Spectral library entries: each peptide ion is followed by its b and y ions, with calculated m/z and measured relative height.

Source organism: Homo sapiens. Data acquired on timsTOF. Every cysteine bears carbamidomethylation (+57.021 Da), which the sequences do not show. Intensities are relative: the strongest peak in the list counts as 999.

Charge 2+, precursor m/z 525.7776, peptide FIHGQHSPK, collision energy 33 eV
244.166 999 y2
331.198 408 y3
398.219 911 b3
468.257 855 y4
583.299 312 b5
596.315 248 y5
653.337 631 y6
720.358 663 b6
790.395 855 y7
807.390 232 b7

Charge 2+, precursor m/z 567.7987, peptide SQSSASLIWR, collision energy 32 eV
361.198 311 y2
461.199 370 b5
474.282 337 y3
587.366 179 y4
674.398 602 y5
745.436 450 y6
832.468 999 y7
919.500 814 y8

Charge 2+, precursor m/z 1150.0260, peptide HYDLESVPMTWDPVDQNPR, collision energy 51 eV
416.156 741 b3
514.273 674 y4
529.241 326 b4
658.283 898 b5
745.315 999 b6
825.421 595 y7
844.384 707 b7
940.448 236 y8
941.436 382 b8
1072.477 483 b9
1126.528 460 y9
1455.669 202 y12

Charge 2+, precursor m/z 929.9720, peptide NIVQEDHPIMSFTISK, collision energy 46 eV
327.203 999 b3
448.277 229 y4
455.261 674 b4
595.345 241 y5
682.377 289 y6
699.331 867 b6
836.390 518 b7
1023.554 301 y9
1160.613 566 y10
1631.810 265 y14

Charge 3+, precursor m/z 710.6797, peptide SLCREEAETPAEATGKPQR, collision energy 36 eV
343.701 452 y6++
400.230 452 y3
479.259 729 y9++
517.255 300 b4
527.786 464 y10++
538.737 311 b9++
578.309 681 y11++
585.347 611 y5
646.298 306 b5
686.394 999 y6
687.304 370 b12++
757.432 740 y7
775.340 288 b6
807.392 370 y15++
846.377 329 b7
886.474 288 y8
957.511 341 y9
975.420 364 b8
1054.564 723 y10
1076.468 523 b9
1373.600 270 b12

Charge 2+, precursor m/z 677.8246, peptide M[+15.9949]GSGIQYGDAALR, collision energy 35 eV
359.240 219 y3
430.277 737 y4
462.202 294 b5
590.260 999 b6
602.326 310 y6
765.389 550 y7
893.448 278 y8
1006.532 96 y9
1150.585 331 y11

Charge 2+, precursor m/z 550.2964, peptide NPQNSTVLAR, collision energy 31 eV
212.103 95 b2
246.156 197 y2
340.162 294 b3
359.240 458 y3
454.204 125 b4
458.309 192 y4
541.237 172 b5
559.356 174 y5
642.284 22 b6
646.388 439 y6
741.353 50 b7
760.431 999 y7
854.437 145 b8
888.490 262 y8
925.474 219 b9
985.543 189 y9

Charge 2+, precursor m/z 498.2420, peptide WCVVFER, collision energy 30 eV
304.162 191 y2
347.117 638 b2
446.186 353 b3
451.230 406 y3
550.298 585 y4
649.367 540 y5
809.397 999 y6

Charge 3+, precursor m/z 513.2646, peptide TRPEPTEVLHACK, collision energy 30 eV
378.181 410 y3
406.201 364 b7++
484.251 450 b4
512.277 64 b9++
515.240 999 y4
628.324 820 y5
682.352 341 b6
696.340 208 b12++
811.394 121 b7
856.435 329 y7
910.463 289 b8
957.482 277 y8
1023.547 260 b9
1054.535 277 y9

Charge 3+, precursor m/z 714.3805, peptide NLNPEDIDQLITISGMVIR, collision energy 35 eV
342.177 385 b3
439.230 446 b4
518.312 506 y4
568.273 364 b5
575.333 810 y5
662.365 999 y6
683.299 425 b6
775.449 607 y7
796.384 162 b7
876.497 554 y8
900.482 189 y16++
911.411 310 b8
989.581 567 y9
1039.469 128 b9
1152.553 304 b10
1265.637 243 b11
1345.751 270 y12

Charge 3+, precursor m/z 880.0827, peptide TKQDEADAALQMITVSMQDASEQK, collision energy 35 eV
651.803 999 b12++
673.315 807 b6
708.345 480 b13++
758.869 634 b14++
805.369 442 y7
851.919 903 b16++
917.440 999 b17++
930.416 490 b9
1023.441 384 y9
1043.500 202 b10
1122.510 567 y10
1223.557 461 y11
1336.641 490 y12
1415.683 106 b13

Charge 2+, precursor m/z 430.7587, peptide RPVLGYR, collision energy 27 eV
466.314 505 b4
508.288 500 y4
523.335 999 b5
607.356 447 y5
686.398 421 b6
704.409 694 y6

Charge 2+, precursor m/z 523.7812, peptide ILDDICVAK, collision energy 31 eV
317.218 180 y3
342.202 147 b3
457.229 323 b4
477.249 240 y4
590.333 249 y5
705.360 341 y6
820.387 999 y7
933.471 508 y8